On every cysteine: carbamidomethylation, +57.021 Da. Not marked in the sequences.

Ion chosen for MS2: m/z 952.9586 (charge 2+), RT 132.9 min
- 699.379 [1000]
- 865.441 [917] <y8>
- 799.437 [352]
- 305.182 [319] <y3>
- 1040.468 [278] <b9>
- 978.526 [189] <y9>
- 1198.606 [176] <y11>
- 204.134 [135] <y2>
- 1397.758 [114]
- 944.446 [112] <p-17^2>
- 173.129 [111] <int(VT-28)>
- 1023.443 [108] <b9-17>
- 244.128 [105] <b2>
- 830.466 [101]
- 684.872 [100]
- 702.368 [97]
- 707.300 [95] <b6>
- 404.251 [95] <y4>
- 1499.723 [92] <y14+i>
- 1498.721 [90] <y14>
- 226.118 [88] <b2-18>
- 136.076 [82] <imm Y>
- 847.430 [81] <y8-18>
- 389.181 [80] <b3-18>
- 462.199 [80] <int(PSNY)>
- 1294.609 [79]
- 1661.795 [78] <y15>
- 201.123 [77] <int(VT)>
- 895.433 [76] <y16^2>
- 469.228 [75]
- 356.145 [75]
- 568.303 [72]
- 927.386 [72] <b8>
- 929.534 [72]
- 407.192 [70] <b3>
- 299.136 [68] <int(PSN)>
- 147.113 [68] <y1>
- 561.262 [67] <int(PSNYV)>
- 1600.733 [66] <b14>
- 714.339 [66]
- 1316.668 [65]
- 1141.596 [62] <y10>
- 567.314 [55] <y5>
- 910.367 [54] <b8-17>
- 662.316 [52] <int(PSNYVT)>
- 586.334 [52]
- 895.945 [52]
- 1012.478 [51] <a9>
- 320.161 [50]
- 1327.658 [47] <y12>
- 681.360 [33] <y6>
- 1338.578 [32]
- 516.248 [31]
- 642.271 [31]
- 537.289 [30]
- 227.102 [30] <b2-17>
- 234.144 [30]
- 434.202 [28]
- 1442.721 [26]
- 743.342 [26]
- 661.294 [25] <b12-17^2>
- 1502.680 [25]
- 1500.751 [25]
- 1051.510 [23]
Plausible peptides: {"DKYGNEGYIPSNYVTGK": "99%"}
PTMs: none | Molecular formula: C85H125N21O29 | Precursor error: +3.9 ppm | Bonds covered: 14 of 16 | Protein match: Tyrosine-protein kinase Tec (TEC, P42680) | Protein's organism: Homo sapiens | Residues whose order the peaks leave open: G4-N5, P10-S11

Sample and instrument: Organism: Homo sapiens. The sample: material: peripheral blood mononuclear cell nuclear extract; treatment: none (nuclear proteome); extract: nuclear extract, FASP digest; method: label-free, SAX fractionation; fraction: SAX pH 8. The proteins had been digested by trypsin. Fragmentation technique: HCD.